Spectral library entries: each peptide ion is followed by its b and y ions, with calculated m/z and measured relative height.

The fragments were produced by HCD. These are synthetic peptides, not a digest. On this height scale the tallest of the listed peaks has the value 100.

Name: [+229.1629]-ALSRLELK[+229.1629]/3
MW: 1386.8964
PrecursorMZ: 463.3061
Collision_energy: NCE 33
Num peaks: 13
301.207 20 b1
329.216 49 b4 2+
376.276 90 y1
385.758 6 b5 2+
414.291 41 b2
450.279 51 b6 2+
487.813 6 y6 2+
489.360 100 y2
501.323 17 b3
506.821 6 b7 2+
544.355 14 y7 2+
618.402 80 y3
731.486 38 y4

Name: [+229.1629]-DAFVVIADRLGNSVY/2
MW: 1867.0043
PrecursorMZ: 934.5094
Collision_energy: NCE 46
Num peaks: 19
182.081 3 y1
281.150 2 y2
345.197 100 b1
416.234 65 b2
462.233 1 y8 2+
563.303 84 b3
608.848 1 b9 2+
662.371 67 b4
761.440 47 b5
808.431 21 y7
874.524 8 b6
923.458 1 y8
945.561 2 b7
994.495 4 y9
1060.588 4 b8
1107.579 2 y10
1206.648 2 y11
1305.716 1 y12
1523.822 3 y14

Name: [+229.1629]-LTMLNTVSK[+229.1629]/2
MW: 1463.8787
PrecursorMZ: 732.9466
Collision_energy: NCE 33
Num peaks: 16
343.254 100 b1
376.276 67 y1
444.302 50 b2
463.308 83 y2
562.376 33 y3
575.342 67 b3
663.424 33 y4
688.427 50 b4
777.467 67 y5
802.469 50 b5
890.551 50 y6
903.517 33 b6
1002.586 33 b7
1021.591 33 y7
1089.618 17 b8
1122.639 83 y8

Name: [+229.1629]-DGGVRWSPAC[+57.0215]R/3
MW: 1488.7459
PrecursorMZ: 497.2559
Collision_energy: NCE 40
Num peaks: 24
175.119 88 y1
252.123 18 y4 2+
335.150 11 y2
345.197 31 b1
357.708 42 b5 2+
402.219 15 b2
406.187 20 y3
450.748 7 b6 2+
459.240 91 b3
466.730 2 y7 2+
494.264 57 b7 2+
503.239 100 y4
516.264 3 y8 2+
542.790 9 b8 2+
544.775 2 y9 2+
558.308 41 b4
573.285 88 y10 2+
578.309 29 b9 2+
590.271 73 y5
658.324 11 b10 2+
714.410 3 b5
776.351 66 y6
987.521 2 b7
1084.574 1 b8

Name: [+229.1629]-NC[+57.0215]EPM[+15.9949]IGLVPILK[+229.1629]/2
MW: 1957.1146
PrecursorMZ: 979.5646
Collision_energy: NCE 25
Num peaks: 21
344.213 8 b1
376.276 29 y1
489.360 18 y2
504.244 8 b2
633.286 60 b3
699.497 100 y4
730.339 1 b4
798.565 13 y5
877.375 4 b5
911.649 4 y6
968.671 20 y7
990.459 14 b6
1047.480 4 b7
1081.755 4 y8
1160.564 12 b8
1259.633 42 b9
1325.843 21 y10
1454.885 1 y11
1469.769 5 b11
1582.853 6 b12
1614.916 2 y12

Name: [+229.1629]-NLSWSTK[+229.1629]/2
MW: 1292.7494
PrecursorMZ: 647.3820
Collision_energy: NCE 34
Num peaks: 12
344.213 100 b1
376.276 50 y1
457.297 78 b2
477.323 33 y2
544.329 72 b3
564.355 83 y3
730.409 32 b4
750.435 60 y4
817.441 25 b5
837.467 97 y5
918.488 18 b6
950.551 51 y6

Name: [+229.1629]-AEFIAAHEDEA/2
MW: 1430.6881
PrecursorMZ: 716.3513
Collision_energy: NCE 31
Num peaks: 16
219.098 1 y2
301.207 4 b1
430.250 8 b2
463.167 2 y4
485.271 51 b7 2+
549.793 58 b8 2+
577.318 14 b3
600.226 26 y5
607.306 100 b9 2+
671.263 6 y6
671.827 64 b10 2+
690.402 23 b4
742.300 5 y7
761.440 41 b5
832.477 80 b6
969.536 5 b7

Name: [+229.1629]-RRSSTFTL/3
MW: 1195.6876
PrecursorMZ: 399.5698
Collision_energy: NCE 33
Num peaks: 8
132.102 75 y1
233.150 34 y2
271.690 5 b2 2+
358.722 5 b4 2+
409.246 53 b5 2+
482.780 100 b6 2+
533.304 25 b7 2+
817.484 2 b5

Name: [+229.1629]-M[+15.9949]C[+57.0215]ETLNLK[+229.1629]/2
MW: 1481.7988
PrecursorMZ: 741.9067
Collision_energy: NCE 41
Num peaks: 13
376.276 100 y1
377.206 13 b1
489.360 53 y2
537.236 2 b2
603.403 69 y3
666.279 8 b3
716.487 41 y4
767.327 6 b4
817.534 38 y5
880.411 2 b5
946.577 37 y6
994.453 7 b6
1106.608 31 y7

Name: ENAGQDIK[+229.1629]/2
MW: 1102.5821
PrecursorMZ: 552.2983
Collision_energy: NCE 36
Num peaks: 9
244.093 23 b2
315.130 6 b3
372.151 6 b4
376.276 100 y1
489.360 66 y2
604.387 81 y3
732.445 14 y4
789.467 36 y5
860.504 22 y6

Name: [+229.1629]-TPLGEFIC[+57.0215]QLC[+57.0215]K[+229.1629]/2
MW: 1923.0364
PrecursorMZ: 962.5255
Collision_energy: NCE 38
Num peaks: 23
331.218 100 b1
376.276 34 y1
428.271 2 b2
536.306 41 y2
541.355 13 b3
598.376 7 b4
649.390 23 y3
727.419 20 b5
777.449 14 y4
797.420 6 y11 2+
874.487 16 b6
937.480 34 y5
987.571 9 b7
1050.564 11 y6
1147.602 4 b8
1197.632 10 y7
1275.661 6 b9
1326.675 3 y8
1383.696 10 y9
1388.745 3 b10
1496.780 2 y10
1548.775 1 b11
1593.833 17 y11

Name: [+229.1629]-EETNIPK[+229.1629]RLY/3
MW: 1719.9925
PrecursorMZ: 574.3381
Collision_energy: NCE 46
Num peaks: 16
182.081 6 y1
295.165 3 y2
359.213 32 b1
451.266 7 y3
453.292 6 y5 2+
488.255 51 b2
509.834 3 y6 2+
589.303 47 b3
617.379 5 y8 2+
635.874 4 b7 2+
681.901 4 y9 2+
703.346 100 b4
816.430 19 b5
905.577 15 y5
1018.661 2 y6
1233.752 2 y8

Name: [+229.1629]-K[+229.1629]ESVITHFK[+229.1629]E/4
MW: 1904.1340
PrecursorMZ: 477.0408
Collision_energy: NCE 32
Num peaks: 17
148.060 3 y1
294.218 2 b1 2+
326.697 4 y3 2+
358.739 4 b2 2+
395.226 17 y4 2+
402.255 7 b3 2+
418.592 25 b7 3+
445.750 3 y5 2+
451.789 33 b4 2+
467.615 9 b8 3+
505.318 58 y2
508.331 43 b5 2+
558.855 100 b6 2+
627.385 17 b7 2+
652.387 56 y3
789.446 6 y4
890.493 3 y5

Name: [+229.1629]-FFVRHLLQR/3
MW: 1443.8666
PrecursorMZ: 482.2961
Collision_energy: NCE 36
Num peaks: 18
175.119 100 y1
303.178 9 y2
333.706 23 y5 2+
377.239 22 b1
390.242 38 b4 2+
411.756 3 y6 2+
416.262 39 y3
458.771 33 b5 2+
461.291 8 y7 2+
515.313 41 b6 2+
524.307 43 b2
529.346 52 y4
534.825 11 y8 2+
571.855 36 b7 2+
623.375 26 b3
635.885 38 b8 2+
666.405 58 y5
779.477 5 b4